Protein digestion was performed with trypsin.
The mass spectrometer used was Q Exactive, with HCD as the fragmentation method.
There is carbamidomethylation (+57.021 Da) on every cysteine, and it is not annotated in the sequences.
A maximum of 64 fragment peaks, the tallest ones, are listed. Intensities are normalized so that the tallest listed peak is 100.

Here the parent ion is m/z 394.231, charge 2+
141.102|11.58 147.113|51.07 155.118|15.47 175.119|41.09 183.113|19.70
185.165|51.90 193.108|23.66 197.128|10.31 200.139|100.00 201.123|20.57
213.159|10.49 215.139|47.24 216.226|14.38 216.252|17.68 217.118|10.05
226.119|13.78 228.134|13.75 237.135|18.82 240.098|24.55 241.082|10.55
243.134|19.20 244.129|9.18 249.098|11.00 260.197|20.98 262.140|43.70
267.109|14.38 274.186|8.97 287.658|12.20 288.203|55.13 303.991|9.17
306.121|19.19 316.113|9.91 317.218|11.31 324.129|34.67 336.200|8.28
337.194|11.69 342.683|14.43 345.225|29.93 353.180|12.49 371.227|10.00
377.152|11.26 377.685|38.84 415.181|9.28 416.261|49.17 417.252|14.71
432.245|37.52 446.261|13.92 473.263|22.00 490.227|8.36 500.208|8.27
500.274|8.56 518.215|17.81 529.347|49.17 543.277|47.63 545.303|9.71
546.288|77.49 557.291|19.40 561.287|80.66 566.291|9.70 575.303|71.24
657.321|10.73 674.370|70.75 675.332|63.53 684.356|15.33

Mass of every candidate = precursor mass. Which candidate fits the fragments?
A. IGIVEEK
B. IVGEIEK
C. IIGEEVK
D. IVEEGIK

Answer: D
Matched ions (b and y): 2 for A, 4 for B, 3 for C and 7 for D.

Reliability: 99%
Peak identities:
147.113  y1 +K
260.197  y2 +I
317.218  y3 +G
446.261  y4 +E
575.303  y5 +E
674.370  y6 +V
213.159  b2 +IV
557.291  y5-H2O
185.165  a2